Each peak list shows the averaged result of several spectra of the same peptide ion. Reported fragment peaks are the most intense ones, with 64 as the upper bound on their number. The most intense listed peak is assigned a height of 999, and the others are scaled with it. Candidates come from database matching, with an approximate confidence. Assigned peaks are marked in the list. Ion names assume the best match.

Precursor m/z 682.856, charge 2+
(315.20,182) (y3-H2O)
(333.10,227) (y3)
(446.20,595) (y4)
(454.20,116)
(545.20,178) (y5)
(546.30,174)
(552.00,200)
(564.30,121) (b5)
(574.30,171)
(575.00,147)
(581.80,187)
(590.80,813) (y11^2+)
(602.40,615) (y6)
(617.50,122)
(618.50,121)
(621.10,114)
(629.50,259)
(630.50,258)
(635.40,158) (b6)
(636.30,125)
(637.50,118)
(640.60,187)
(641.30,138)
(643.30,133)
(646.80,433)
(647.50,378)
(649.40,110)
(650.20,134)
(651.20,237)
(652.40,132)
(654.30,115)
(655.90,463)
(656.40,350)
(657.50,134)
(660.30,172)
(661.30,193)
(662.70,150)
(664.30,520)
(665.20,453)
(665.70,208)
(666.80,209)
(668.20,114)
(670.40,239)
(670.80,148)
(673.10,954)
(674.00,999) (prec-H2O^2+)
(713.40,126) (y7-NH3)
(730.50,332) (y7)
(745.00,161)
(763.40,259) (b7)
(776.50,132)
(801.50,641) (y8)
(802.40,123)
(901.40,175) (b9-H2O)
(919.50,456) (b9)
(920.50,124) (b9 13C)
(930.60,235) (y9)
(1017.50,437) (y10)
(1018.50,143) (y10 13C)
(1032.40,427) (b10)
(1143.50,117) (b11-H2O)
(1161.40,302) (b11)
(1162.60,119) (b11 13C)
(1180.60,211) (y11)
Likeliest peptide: LAYSEAQGVIEGK (almost certain, 99%)
Mods: none
Molecular formula: C60H97N15O21
Theoretical neutral mass: 1363.6983 Da
Share of listed intensity explained: 47%
Cleavages seen: 10 of 12
Protein: DIS3-like exonuclease 2 (dis32, O14040)
Residues: 563-575
Protein's organism: Schizosaccharomyces pombe

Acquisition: Source organism: Schizosaccharomyces pombe. Fragmentation by CID. Fragment tolerance: 0.5 m/z.